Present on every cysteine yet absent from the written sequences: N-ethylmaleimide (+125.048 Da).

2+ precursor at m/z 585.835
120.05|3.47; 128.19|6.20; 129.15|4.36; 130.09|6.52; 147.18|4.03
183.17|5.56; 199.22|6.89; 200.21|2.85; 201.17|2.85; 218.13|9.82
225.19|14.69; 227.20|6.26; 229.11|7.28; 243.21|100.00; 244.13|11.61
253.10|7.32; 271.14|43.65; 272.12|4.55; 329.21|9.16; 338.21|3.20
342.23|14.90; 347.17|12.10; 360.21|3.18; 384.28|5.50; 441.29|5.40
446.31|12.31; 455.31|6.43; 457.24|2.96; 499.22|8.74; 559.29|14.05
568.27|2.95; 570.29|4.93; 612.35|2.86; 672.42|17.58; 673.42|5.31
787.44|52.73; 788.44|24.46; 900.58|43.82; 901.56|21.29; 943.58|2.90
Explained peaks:
147.18	y1
218.13	y2
243.21	a2
253.10	b2-H2O
271.14	b2
329.21	y3-H2O
347.17	y3
384.28	b3
446.31	y4
499.22	b4
559.29	y5
612.35	b5
672.42	y6
673.42	y6 isotope
787.44	y7
788.44	y7 isotope
900.58	y8
901.56	y8 isotope
Assignment: (ac)-DLLDLLVEAK
Confidence in the match: more likely than not
Precursor neutral mass: 1169.655 Da

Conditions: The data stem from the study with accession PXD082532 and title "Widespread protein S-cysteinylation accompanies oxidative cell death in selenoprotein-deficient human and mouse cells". The study covers Homo sapiens and Mus musculus. Sample details: extract: in-gel tryptic digest. Enzymatic digestion was performed using trypsin. Note that the data were acquired on Orbitrap Fusion Lumos with HCD fragmentation. Fragments were measured at unit resolution, so match them within 0.5 m/z.